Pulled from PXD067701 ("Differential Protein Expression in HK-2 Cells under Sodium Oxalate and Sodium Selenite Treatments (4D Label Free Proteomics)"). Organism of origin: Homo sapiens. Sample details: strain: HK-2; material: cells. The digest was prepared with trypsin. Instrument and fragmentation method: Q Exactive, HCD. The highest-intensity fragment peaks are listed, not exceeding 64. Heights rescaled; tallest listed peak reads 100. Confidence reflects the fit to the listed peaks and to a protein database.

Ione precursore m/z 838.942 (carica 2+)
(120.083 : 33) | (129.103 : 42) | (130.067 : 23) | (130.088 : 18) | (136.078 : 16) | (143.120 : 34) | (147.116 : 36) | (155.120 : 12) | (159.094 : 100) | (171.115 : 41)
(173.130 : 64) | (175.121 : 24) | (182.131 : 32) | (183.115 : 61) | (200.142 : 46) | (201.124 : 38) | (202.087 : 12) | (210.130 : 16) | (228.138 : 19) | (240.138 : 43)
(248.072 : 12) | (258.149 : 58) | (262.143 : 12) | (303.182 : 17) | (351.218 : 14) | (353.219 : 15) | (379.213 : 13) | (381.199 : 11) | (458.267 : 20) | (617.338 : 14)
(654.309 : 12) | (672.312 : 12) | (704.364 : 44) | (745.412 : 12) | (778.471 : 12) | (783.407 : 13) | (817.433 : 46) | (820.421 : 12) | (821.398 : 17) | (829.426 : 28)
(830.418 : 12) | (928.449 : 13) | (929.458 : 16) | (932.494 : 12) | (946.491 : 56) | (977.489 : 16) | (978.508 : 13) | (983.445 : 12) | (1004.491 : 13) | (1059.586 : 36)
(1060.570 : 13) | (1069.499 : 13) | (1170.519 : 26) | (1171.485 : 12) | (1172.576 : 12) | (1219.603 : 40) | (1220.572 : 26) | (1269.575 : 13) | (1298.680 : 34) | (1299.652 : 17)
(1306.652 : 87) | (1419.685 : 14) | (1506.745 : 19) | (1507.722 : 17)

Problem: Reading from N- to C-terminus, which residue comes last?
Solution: Residue: lysine (K).

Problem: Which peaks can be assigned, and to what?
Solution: y1-H2O (129.103) | y1-NH3 (130.088) | a2 (143.120) | y1 (147.116) | b2 (171.115) | b3-H2O (240.138) | b3 (258.149) | b4-H2O (353.219) | b5 (458.267) | y5 (617.338) | y6 (704.364) | y7 (817.433) | precursor-NH3 2+ (830.418) | y8-NH3 (929.458) | y8 (946.491) | y9 (1059.586) | y10 (1219.603) | y11 (1306.652) | y13 (1506.745)

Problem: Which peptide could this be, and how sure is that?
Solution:
* AVSISC[+57.0215]LELSNNLEK - 99%

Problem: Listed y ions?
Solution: y1, y5, y6, y7, y8, y9, y10, y11 and y13.

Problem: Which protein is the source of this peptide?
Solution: Proton-coupled zinc antiporter SLC30A1 (SLC30A1, Q9Y6M5), residues 464 to 478.